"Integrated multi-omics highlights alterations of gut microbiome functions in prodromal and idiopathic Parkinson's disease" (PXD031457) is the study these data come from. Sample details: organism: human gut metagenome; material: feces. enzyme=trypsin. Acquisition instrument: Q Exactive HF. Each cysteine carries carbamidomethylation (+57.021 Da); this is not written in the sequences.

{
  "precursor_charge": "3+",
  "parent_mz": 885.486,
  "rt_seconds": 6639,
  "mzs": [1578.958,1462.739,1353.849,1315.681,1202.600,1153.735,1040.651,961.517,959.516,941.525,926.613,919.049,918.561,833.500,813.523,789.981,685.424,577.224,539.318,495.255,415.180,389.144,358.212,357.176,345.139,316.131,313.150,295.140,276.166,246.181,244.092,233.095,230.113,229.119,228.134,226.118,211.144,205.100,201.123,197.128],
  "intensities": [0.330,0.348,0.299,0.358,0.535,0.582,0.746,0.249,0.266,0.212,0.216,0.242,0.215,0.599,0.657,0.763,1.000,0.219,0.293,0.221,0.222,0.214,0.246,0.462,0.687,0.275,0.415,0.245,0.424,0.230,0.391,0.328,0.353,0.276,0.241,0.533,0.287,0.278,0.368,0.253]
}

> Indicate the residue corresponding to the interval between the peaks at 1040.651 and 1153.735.
Peak-to-peak difference 113.084; matches leucine or isoleucine (L/I), residue mass 113.084.

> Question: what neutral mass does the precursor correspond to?
The expression (m/z − 1.00728) × 3 evaluates to 2653.436 Da.

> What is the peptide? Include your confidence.
MTTQDLEGISPQSLINIKPVTAAVK (99%)

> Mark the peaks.
197.128 int. PV
201.123 int. IS
205.100 a(2)
226.118 int. PQ
228.134 int. IN
229.119 int. DL
230.113 int. TQ
233.095 b(2)
244.092 int. QD
246.181 y(2)
295.140 int. SPQ-18
313.150 int. SPQ
316.131 b(3)-18
345.139 int. TQD
357.176 int. QDL
415.180 int. DLEG
539.318 int. PQSLI
577.224 b(5)
685.424 y(7)
789.981 y(15)^2
813.523 y(8)
833.500 y(16)^2
918.561 y(18)^2
926.613 y(9)
1040.651 y(10)
1153.735 y(11)
1353.849 y(13)
1578.958 y(15)

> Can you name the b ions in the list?
b2 and b5.